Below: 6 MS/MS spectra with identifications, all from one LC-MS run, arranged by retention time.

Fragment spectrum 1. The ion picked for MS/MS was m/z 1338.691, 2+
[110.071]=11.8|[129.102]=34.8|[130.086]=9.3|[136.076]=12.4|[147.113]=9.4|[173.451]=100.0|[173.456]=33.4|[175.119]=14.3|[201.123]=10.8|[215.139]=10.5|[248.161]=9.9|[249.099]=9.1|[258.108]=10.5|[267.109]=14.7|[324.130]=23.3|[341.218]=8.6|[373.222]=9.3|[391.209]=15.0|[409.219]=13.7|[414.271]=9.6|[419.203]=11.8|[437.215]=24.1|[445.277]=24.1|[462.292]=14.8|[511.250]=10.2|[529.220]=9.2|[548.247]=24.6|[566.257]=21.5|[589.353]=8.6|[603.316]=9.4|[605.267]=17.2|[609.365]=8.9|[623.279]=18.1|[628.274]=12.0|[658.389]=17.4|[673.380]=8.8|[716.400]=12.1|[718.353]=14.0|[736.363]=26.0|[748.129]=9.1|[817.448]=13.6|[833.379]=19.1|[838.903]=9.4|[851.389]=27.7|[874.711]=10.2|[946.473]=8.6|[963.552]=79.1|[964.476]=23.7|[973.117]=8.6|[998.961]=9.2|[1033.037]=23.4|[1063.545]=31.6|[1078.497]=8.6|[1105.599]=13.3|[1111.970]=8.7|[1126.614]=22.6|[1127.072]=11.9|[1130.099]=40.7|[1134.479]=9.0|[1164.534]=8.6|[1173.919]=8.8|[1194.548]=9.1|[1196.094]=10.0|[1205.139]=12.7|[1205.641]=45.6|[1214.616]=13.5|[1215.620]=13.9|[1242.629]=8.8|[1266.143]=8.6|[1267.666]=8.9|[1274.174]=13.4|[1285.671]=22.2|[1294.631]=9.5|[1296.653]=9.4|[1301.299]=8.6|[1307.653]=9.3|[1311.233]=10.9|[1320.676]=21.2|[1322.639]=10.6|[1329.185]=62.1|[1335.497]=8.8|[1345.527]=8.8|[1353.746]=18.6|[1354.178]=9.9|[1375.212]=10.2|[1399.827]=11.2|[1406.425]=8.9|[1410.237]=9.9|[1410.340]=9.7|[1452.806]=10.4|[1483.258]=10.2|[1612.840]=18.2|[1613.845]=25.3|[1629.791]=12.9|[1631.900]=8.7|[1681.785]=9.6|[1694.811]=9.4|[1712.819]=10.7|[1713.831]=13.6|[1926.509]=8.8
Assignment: EHGIEGIDLVC(cam)VNLYPFKETITK as its M+1 isotope (99%)
Chemical formula: C121H191N29O37S; Matched intensity: 51%; Backbone bonds with an ion: 16 of 22; Residues the ladder does not order: E1-H2, N13-L14, P16-E19, T20-I21
What each peak is:
  963.552 y8
  1329.185 precursor-H2O(2+)
  1205.641 y21(2+) M+1
  129.102 y1-H2O
  1063.545 b10
  851.389 b8
  736.363 b7
  1613.845 y13 M+1
  548.247 b5-H2O
  437.215 b4
  964.476 b9
  324.130 b3
  1126.614 y9
  566.257 b5
  833.379 b8-H2O
  1353.746 y11
  1612.840 y13
  623.279 b6
  605.267 b6-H2O
  462.292 y4
  267.109 b2
  718.353 b7-H2O
  409.219 a4
  1713.831 b15 M+1
  1214.616 b21(2+)
  1205.139 y21(2+)
  136.076 immonium Y
  716.400 internal-PFKETI
  419.203 b4-H2O
  110.071 immonium H
  1712.819 b15
  1322.639 b12
  215.139 internal-TI
  1452.806 y12
  248.161 y2
  147.113 y1
  603.316 internal-PFKET
  1694.811 b15-H2O
  373.222 internal-PFK
  130.086 y1-NH3
  249.099 b2-H2O

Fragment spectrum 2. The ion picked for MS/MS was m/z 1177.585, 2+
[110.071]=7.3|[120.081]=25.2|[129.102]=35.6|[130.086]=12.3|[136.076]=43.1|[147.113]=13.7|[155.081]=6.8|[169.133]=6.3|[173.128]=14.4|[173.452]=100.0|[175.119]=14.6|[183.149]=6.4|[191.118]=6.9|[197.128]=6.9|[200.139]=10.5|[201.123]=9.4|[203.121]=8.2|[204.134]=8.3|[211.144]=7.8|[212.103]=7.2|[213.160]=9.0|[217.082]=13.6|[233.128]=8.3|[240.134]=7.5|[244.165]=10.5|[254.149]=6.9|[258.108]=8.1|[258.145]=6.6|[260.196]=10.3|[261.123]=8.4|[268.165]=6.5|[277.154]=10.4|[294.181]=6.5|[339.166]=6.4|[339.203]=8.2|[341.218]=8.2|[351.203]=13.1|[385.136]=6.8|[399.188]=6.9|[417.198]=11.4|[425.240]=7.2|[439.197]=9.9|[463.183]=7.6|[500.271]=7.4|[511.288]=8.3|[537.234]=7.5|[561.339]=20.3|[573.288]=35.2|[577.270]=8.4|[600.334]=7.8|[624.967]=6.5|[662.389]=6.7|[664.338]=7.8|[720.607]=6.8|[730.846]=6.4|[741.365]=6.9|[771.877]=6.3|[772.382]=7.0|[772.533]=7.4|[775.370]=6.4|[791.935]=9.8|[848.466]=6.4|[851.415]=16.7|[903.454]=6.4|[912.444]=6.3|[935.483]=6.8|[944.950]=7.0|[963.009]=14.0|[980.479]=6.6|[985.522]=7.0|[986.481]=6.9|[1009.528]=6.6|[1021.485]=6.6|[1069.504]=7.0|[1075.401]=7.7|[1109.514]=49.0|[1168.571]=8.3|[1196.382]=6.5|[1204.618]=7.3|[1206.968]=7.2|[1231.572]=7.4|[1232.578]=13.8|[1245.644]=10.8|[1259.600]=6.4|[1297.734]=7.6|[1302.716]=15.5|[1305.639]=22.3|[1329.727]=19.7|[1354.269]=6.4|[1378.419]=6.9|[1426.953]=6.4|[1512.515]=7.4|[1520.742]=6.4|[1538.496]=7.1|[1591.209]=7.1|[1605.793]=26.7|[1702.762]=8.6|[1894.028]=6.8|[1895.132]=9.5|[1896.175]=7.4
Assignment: LFNNAFTYHPYHWTPIGFK as its M+1 isotope (85%)
Chemical formula: C117H153N27O26; Matched intensity: 21%; Backbone bonds with an ion: 8 of 18; Residues the ladder does not order: L1-H9, P10-Y11, P15-I16
What each peak is:
  136.076 immonium Y
  129.102 y1-H2O
  120.081 immonium F
  561.339 y5
  147.113 y1
  351.203 y3
  130.086 y1-NH3
  1245.644 y10
  277.154 y2-NH3
  1168.571 precursor-NH3(2+)
  110.071 immonium H
  985.522 y8
  662.389 y6
  1021.485 b17-H2O(2+)
  294.181 y2
  848.466 y7

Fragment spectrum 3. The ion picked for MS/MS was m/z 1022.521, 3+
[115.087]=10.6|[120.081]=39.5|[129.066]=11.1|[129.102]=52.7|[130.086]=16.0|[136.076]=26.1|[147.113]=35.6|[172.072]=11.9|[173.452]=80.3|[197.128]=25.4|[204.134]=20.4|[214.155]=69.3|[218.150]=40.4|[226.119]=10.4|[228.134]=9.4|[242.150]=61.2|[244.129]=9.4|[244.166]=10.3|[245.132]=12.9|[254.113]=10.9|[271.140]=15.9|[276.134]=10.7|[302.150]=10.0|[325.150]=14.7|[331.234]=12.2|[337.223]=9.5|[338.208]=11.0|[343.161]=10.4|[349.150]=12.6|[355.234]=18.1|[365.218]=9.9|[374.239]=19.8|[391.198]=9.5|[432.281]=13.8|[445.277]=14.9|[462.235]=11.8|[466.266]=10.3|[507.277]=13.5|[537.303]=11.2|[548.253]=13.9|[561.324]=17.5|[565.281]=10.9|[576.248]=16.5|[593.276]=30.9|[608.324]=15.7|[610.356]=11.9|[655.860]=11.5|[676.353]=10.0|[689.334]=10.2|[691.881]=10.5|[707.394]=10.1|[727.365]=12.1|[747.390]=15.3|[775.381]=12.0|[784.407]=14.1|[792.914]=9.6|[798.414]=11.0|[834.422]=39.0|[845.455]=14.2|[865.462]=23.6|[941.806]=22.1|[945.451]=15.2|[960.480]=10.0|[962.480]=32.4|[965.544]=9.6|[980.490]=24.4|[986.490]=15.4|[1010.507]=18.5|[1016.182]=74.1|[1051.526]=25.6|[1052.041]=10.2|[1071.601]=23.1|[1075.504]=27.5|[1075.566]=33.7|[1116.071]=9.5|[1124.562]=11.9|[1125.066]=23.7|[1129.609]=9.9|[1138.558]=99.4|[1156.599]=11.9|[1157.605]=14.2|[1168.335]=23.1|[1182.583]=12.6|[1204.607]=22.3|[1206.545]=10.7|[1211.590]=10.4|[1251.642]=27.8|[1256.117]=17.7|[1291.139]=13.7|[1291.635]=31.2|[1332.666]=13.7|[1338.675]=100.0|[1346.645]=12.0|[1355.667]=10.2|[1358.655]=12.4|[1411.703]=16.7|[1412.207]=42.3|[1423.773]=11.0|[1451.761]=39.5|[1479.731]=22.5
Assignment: QILQAFDHFQDKIFQELQSADETIAK as its M+2 isotope (98%)
Chemical formula: C138H211N35O44; Matched intensity: 44%; Backbone bonds with an ion: 17 of 25; Residues the ladder does not order: Q1-I2, A5-D7, H8-I13
What each peak is:
  1016.182 precursor-NH3(3+)
  214.155 a2
  242.150 b2
  129.102 y1-H2O
  1412.207 y24(2+) M+1
  218.150 y2
  120.081 immonium F
  834.422 y8
  147.113 y1
  1075.566 y10
  962.480 y9
  1291.635 y22(2+) M+1
  1125.066 y19(2+) M+1
  1479.731 y13
  1204.607 y11
  355.234 b3
  561.324 y5
  1411.703 y24(2+)
  130.086 y1-NH3
  986.490 b16-NH3(2+)
  747.390 y7
  945.451 y9-NH3
  432.281 y4
  1291.139 y22(2+)
  1332.666 y12
  1358.655 b23-NH3(2+)
  331.234 y3
  727.365 b12-H2O(2+)
  1346.645 y23-NH3(2+)
  1124.562 y19(2+)
  537.303 b5-NH3
  338.208 b3-NH3
  798.414 b7-H2O
  1211.590 b10-NH3
  466.266 b4-NH3
  676.353 y6
  792.914 b13(2+)
  337.223 b3-H2O

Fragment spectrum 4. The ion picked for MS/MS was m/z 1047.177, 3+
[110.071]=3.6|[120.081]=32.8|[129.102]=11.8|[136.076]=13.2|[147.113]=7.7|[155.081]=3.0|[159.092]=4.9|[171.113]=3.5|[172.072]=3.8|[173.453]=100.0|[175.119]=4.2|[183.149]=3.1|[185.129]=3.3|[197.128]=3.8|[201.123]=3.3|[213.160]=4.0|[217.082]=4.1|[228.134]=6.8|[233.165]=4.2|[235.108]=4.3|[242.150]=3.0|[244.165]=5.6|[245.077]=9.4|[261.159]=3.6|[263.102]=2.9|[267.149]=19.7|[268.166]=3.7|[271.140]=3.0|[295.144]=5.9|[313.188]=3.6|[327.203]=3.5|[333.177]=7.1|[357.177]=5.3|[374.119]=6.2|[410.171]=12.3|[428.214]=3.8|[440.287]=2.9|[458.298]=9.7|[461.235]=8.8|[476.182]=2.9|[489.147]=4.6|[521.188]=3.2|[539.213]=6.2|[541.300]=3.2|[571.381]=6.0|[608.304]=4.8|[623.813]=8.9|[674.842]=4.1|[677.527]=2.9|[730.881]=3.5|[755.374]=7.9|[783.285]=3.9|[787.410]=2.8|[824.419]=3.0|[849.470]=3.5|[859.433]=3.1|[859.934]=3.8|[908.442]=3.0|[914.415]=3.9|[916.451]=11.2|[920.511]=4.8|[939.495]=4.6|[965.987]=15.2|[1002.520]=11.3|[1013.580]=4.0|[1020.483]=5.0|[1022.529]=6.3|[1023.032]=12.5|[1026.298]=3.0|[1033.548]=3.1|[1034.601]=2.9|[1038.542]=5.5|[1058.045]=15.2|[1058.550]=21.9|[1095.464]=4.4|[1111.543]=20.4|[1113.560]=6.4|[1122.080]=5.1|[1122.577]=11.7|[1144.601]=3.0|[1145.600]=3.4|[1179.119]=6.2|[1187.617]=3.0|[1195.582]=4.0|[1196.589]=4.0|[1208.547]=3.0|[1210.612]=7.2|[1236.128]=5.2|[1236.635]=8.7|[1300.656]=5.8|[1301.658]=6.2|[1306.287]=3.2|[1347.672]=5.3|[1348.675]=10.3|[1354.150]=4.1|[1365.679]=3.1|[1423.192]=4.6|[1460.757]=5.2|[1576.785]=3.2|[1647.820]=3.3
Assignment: FFDEEDLQAIVNAADLHVGDAIFFGAGEK as its M+1 isotope (99%)
Chemical formula: C143H208N34O46; Matched intensity: 51%; Backbone bonds with an ion: 21 of 28; Residues the ladder does not order: A13-D15, G19-D20, A21-I22, G25-A26, G27-E28
What each peak is:
  120.081 immonium F
  1058.550 y21(2+) M+1
  1111.543 y11
  267.149 a2
  965.987 y19(2+)
  1058.045 y21(2+)
  1023.032 y20(2+) M+1
  410.171 b3
  129.102 y1-H2O
  1122.577 y22(2+) M+1
  916.451 y18(2+)
  1348.675 y13 M+1
  461.235 y5
  1236.635 y24(2+) M+1
  755.374 y7
  147.113 y1
  1210.612 y12
  333.177 y3
  1113.560 y22-NH3(2+)
  1022.529 y20(2+)
  539.213 b4
  374.119 internal-DEE
  295.144 b2
  1300.656 y25(2+)
  1347.672 y13
  357.177 internal-DLQ
  1460.757 y14
  1236.128 y24(2+)
  1122.080 y22(2+)
  608.304 y6
  489.147 internal-DEED
  939.495 y9
  1095.464 b9
  783.285 b6
  428.214 internal-DLQA
  859.934 y17(2+) M+1
  110.071 immonium H
  313.188 internal-LQA
  730.881 y14(2+)
  327.203 internal-IVN
  521.188 internal-FDEE
  859.433 y17(2+)
  1208.547 b10

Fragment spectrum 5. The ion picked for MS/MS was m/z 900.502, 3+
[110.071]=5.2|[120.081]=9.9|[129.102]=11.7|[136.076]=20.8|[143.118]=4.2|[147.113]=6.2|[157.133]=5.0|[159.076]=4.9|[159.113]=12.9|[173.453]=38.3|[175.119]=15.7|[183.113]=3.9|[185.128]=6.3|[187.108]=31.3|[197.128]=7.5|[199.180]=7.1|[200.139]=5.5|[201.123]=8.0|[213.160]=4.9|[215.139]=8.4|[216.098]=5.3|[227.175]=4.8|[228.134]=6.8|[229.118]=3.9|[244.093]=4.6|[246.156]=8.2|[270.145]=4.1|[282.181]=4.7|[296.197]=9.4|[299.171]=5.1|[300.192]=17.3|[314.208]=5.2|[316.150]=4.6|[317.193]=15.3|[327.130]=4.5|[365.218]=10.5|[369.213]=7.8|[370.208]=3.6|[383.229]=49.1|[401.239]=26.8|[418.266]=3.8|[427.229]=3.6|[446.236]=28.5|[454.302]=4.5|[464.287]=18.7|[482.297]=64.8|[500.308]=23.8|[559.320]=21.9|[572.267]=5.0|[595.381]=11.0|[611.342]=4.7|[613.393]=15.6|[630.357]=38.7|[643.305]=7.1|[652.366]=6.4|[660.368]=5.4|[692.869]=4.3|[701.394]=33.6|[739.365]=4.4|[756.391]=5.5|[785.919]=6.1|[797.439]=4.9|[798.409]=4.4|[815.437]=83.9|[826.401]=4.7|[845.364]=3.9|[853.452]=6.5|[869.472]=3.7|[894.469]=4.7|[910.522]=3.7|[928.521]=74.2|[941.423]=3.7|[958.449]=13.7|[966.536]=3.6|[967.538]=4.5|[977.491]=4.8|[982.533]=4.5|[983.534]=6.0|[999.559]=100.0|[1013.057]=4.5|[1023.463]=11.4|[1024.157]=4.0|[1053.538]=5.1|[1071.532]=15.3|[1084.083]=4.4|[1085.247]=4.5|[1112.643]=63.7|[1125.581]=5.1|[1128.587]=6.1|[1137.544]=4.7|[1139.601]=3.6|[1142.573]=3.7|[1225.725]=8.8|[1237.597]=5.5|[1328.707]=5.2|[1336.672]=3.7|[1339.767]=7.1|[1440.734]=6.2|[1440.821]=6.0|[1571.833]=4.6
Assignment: SILTVISDIADQTNLLALNAAIEAAR as its M+3 isotope (98%)
Chemical formula: C117H202N32O40; Matched intensity: 54%; Backbone bonds with an ion: 16 of 25; Residues the ladder does not order: S1-I2, T4-Q12
What each peak is:
  999.559 y10
  815.437 y8
  928.521 y9
  1112.643 y11
  630.357 y6
  701.394 y7
  446.236 y4
  401.239 internal-TVIS
  559.320 y5
  300.192 internal-VIS
  175.119 y1
  317.193 y3
  296.197 b3-H2O
  1225.725 y12
  215.139 internal-LT
  246.156 y2
  201.123 b2
  197.128 internal-LT-H2O
  199.180 internal-IL-CO
  1339.767 y13
  228.134 internal-NL
  185.128 internal-IA
  983.534 y10-NH3 M+1
  1440.821 y14
  200.139 internal-NL-CO
  216.098 internal-TN
  314.208 b3
  299.171 internal-ALN
  157.133 internal-IA-CO
  213.160 internal-VI
  227.175 internal-IL
  282.181 internal-VIS-H2O
  244.093 internal-DQ
  316.150 internal-ISD
  982.533 y10-NH3
  798.409 y8-NH3
  183.113 b2-H2O
  229.118 internal-DI
  370.208 internal-ALNA

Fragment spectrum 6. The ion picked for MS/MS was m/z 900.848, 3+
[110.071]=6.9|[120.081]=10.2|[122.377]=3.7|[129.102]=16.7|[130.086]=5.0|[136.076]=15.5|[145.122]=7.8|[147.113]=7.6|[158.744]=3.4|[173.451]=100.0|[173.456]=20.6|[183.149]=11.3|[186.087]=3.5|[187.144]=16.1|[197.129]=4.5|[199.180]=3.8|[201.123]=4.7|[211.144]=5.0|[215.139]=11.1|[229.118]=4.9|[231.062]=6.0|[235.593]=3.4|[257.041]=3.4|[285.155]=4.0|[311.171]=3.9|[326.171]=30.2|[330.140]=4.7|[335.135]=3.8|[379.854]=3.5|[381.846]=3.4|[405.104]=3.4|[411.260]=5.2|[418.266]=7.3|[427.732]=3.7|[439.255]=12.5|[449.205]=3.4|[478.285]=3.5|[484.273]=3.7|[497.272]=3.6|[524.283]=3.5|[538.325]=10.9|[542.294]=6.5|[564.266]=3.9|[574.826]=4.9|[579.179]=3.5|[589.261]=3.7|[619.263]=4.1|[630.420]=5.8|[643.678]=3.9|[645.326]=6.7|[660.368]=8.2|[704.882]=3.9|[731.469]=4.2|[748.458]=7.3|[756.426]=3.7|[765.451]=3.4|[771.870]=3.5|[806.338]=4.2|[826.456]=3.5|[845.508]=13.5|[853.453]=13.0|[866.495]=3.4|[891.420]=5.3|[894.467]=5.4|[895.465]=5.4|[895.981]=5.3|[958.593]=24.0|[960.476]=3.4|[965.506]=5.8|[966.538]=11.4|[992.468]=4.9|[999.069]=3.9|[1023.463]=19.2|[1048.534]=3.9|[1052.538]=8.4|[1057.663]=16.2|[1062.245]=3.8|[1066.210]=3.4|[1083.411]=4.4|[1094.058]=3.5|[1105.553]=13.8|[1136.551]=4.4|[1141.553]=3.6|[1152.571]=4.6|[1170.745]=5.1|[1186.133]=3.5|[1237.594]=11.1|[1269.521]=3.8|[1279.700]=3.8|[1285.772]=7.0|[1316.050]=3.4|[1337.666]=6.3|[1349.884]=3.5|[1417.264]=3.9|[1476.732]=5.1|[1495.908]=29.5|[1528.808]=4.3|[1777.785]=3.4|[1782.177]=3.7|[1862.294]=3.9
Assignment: TIDSFVSAGNLVPLDIVINTIVSAIK as its M+1 isotope (99%)
Chemical formula: C123H207N29O38; Matched intensity: 38%; Backbone bonds with an ion: 14 of 25; Residues the ladder does not order: T1-I2, D3-F5, V6-N10, P13-L14, I21-V22, S23-I25
What each peak is:
  326.171 internal-PLD
  1495.908 y14
  958.593 y9
  129.102 y1-H2O
  1057.663 y10
  187.144 a2
  1105.553 b11
  845.508 y8
  439.255 internal-PLDI
  215.139 b2
  538.325 internal-PLDIV
  120.081 immonium F
  147.113 y1
  748.458 y14(2+)
  418.266 y4
  1285.772 y12
  645.326 b6-H2O
  630.420 y6
  1170.745 y11
  130.086 y1-NH3
  992.468 b10
  201.123 y4-NH3(2+)
  330.140 internal-SAGN
  197.129 b2-H2O
  731.469 y7
  285.155 internal-GNL
  564.266 b5
  449.205 internal-DSFV

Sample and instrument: The study's record names Sulfurospirillum multivorans and Sulfurospirillum cavolei NBRC 109482. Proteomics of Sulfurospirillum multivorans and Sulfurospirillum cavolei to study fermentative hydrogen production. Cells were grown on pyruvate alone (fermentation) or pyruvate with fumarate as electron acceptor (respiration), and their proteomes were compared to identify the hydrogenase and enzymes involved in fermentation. The digest was prepared with trypsin. Spectra from Orbitrap Fusion, fragmentation method HCD.